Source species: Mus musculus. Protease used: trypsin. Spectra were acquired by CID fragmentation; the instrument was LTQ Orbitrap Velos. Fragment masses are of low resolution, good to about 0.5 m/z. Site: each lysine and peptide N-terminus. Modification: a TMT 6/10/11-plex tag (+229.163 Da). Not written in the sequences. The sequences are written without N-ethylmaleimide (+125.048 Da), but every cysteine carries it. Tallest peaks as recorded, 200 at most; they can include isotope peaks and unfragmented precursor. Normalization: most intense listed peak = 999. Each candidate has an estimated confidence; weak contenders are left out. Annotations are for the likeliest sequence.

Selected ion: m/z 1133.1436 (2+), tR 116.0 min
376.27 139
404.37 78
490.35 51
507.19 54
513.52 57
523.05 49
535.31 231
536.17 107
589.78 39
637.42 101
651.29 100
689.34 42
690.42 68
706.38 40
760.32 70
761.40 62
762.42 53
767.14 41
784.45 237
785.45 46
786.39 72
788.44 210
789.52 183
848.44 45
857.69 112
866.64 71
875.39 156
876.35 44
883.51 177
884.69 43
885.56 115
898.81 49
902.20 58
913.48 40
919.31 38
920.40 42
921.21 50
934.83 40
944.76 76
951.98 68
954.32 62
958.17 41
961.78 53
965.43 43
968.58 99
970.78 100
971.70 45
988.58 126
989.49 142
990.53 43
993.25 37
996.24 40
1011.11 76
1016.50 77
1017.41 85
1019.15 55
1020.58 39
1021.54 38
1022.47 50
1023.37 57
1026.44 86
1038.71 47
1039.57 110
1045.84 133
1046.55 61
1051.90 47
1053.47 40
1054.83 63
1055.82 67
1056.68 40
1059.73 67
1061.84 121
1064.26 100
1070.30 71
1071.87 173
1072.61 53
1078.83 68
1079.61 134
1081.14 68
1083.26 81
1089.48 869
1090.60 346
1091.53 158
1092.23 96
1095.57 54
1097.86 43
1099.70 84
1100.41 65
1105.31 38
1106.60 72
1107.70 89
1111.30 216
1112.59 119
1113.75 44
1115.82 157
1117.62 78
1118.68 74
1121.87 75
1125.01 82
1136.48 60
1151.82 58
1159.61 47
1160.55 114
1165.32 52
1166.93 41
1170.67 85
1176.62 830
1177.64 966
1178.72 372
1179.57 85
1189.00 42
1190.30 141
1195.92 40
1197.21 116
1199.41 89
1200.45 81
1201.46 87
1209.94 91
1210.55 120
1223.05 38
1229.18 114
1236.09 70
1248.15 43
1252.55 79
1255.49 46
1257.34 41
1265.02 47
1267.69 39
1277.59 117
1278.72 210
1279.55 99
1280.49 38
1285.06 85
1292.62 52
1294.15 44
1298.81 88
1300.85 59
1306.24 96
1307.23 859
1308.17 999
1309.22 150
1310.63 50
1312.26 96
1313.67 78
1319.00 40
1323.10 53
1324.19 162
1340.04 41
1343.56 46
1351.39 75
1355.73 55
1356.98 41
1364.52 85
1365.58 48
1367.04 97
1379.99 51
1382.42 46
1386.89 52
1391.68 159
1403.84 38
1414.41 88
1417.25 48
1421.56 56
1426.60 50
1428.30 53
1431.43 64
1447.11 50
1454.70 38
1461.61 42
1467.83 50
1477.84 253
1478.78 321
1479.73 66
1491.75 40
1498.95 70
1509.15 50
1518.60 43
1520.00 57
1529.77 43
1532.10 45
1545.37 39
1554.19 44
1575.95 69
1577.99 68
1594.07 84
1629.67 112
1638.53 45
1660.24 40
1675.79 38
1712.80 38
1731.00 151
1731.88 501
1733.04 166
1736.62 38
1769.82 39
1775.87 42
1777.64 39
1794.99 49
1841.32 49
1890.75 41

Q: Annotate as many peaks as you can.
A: y2 490.35, y3 637.42, y5 883.51, y7 1079.61, y8 1176.62, y9 1277.59, y11 1477.84, y14 1731.00, b3 535.31, b5 689.34, b6 788.44, b7 875.39, b8 988.58, b9 1089.48, b13 1529.77, b15 1775.87, a3 507.19, y1 or a2 376.27, b3 13C 536.17, b7 13C 876.35, y5 13C 884.69, b9 13C 1090.60

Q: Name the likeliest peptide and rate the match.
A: SSMPGVSLTPPVFVFNK
Conf.: 0.99

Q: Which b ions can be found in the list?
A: b3, b5, b6, b7, b8, b9, b13 and b15.

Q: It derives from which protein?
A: Transmembrane and coiled-coil domain protein 3 (Tmcc3, Q8R310), residues 186 to 202.

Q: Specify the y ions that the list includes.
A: y2, y3, y5, y7, y8, y9, y11 and y14.

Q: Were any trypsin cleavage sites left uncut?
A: Count: 0.